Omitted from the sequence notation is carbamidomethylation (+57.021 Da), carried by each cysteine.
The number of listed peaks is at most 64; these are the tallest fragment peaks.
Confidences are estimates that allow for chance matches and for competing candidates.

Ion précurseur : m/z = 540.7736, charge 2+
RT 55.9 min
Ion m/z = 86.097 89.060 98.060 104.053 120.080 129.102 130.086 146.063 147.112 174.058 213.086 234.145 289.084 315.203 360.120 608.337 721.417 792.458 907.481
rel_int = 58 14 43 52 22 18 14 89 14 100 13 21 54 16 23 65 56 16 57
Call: [Acetyl]-MDALNFLSK, 99%
Formula: C48H77N11O15S
Calculated mass: 1079.5321 Da
Precursor mass error: +0.5 ppm
Explained intensity: 89%
Cleavages seen: 6 of 8
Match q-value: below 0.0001
Species: Nezara viridula
Ion assignments:
m/z 86.097: imm. L/I
m/z 104.053: imm. M
m/z 120.080: imm. F
m/z 129.102: y1-H2O+
m/z 130.086: y1-NH3+
m/z 146.063: a1+
m/z 147.112: y1+
m/z 174.058: b1+
m/z 234.145: y2+
m/z 289.084: b2+
m/z 360.120: b3+
m/z 608.337: y5+
m/z 721.417: y6+
m/z 792.458: y7+
m/z 907.481: y8+

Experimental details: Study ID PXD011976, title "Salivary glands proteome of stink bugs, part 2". The sample originates from Nezara viridula. Salivary glands from four mature females dissected, crushed and sonicated in extraction buffer; reduced, alkylated, cleaned up with a 2D Clean-Up Kit, digested in solution with trypsin; LC-MS/MS on Q Exactive Plus, positive ion mode. Sample details: material: salivary glands; sex and stage: mature female; extract: soluble protein extract, trypsin digest. Digestion protease: trypsin. The mass spectrometer used for acquisition was Q Exactive Plus.